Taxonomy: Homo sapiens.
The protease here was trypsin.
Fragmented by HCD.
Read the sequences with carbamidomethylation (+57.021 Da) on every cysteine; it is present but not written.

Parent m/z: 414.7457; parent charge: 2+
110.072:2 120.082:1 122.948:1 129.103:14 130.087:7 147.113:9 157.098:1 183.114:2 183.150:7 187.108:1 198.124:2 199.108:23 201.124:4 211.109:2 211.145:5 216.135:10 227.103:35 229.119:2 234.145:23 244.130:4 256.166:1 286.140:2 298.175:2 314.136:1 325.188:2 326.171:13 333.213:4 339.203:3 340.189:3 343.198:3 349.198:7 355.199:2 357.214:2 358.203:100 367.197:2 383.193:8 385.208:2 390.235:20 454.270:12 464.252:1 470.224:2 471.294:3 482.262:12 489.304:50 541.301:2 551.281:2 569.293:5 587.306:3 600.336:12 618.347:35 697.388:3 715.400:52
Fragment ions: y1-H2O (129.103) | y1-NH3 (130.087) | y1 (147.113) | int VG (157.098) | a2 (183.150) | y4-NH3^2 (187.108) | int PE-CO (199.108) | int EV-CO (201.124) | int EV-H2O (211.109) | b2 (211.145) | y2-H2O (216.135) | int PE (227.103) | int EV (229.119) | y2 (234.145) | int GVS (244.130) | int VGV (256.166) | int EVG (286.140) | int PEV (326.171) | y3 (333.213) | b3 (340.189) | int VGVS (343.198) | y7-H2O^2 (349.198) | y7^2 (358.203) | int PEVG (383.193) | int EVGV (385.208) | y4 (390.235) | y5-H2O (471.294) | int PEVGV (482.262) | y5 (489.304) | int PEVGVS (569.293) | y6-H2O (600.336) | y6 (618.347) | y7-H2O (697.388) | y7 (715.400)
Interpretation: IPEVGVSK - secure
Mods: none | Calculated mass: 827.4753 Da | Error: +1.9 ppm | Intensity explained: 92% | Bonds covered: 7 of 7 | From protein: Angiogenic factor with G patch and FHA domains 1 (AGGF1, Q8N302) | Residues: 448-455 | Stretches of unproven order: none